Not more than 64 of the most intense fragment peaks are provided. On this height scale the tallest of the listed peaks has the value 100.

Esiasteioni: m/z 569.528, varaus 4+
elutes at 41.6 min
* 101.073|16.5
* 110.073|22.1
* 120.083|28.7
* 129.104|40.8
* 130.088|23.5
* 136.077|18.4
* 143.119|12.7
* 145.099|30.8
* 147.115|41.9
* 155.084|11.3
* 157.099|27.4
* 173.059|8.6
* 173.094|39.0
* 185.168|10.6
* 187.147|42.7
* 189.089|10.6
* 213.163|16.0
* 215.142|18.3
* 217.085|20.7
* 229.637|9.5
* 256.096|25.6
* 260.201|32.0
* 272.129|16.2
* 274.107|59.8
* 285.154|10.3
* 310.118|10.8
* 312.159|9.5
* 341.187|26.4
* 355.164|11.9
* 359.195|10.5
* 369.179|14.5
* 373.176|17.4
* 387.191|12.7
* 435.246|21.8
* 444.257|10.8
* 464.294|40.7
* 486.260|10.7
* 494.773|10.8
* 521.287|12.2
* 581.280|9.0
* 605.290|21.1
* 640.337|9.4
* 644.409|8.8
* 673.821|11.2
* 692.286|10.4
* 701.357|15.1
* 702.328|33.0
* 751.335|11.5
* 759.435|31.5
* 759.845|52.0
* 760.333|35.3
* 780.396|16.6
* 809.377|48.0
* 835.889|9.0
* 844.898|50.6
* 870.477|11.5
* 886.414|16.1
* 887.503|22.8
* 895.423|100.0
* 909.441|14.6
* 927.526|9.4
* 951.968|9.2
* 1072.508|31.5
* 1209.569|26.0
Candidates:
  VGDTITAVDGHHYENSDGFIK, 0.99
Modifications: none
Calculated mass: 2274.0553 Da
Intensity explained: 76%
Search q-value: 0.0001
Order not fixed by the main ion series: V1-G2, N15-D17, G18-F19
Marked peaks:
* 101.073|16.5 = n/a
* 110.073|22.1 = immonium H
* 120.083|28.7 = immonium F
* 129.104|40.8 = a2
* 130.088|23.5 = y1-17
* 136.077|18.4 = immonium Y
* 143.119|12.7 = n/a
* 145.099|30.8 = int(TA-28)
* 147.115|41.9 = y1
* 155.084|11.3 = int(TA-18)
* 157.099|27.4 = b2
* 173.059|8.6 = int(GD)
* 173.094|39.0 = int(TA)
* 185.168|10.6 = n/a
* 187.147|42.7 = int(TI-28)
* 189.089|10.6 = int(DT-28)
* 213.163|16.0 = n/a
* 215.142|18.3 = int(TI)
* 217.085|20.7 = int(DT)
* 229.637|9.5 = n/a
* 256.096|25.6 = int(GDT-18)
* 260.201|32.0 = y2
* 272.129|16.2 = b3
* 274.107|59.8 = int(GDT)
* 285.154|10.3 = n/a
* 310.118|10.8 = int(DGH)
* 312.159|9.5 = n/a
* 341.187|26.4 = n/a
* 355.164|11.9 = b4-18
* 359.195|10.5 = n/a
* 369.179|14.5 = n/a
* 373.176|17.4 = b4
* 387.191|12.7 = int(GDTI)
* 435.246|21.8 = n/a
* 444.257|10.8 = n/a
* 464.294|40.7 = y4
* 486.260|10.7 = b5
* 494.773|10.8 = n/a
* 521.287|12.2 = n/a
* 581.280|9.0 = n/a
* 605.290|21.1 = y10^2
* 640.337|9.4 = b7-18
* 644.409|8.8 = n/a
* 673.821|11.2 = y11^2
* 692.286|10.4 = n/a
* 701.357|15.1 = n/a
* 702.328|33.0 = y12^2
* 751.335|11.5 = y13-17^2
* 759.435|31.5 = n/a
* 759.845|52.0 = y13^2
* 760.333|35.3 = n/a
* 780.396|16.6 = y7
* 809.377|48.0 = y14^2
* 835.889|9.0 = y15-18^2
* 844.898|50.6 = y15^2
* 870.477|11.5 = n/a
* 886.414|16.1 = y16-18^2
* 887.503|22.8 = n/a
* 895.423|100.0 = y16^2
* 909.441|14.6 = y8
* 927.526|9.4 = n/a
* 951.968|9.2 = y17^2
* 1072.508|31.5 = y9
* 1209.569|26.0 = y10

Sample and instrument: Sample conditions: material: bacterial cells; medium: meat simulation medium; time: exponential growth phase. The digestion used trypsin. Precursors were fragmented using HCD; instrument: Q Exactive HF-X.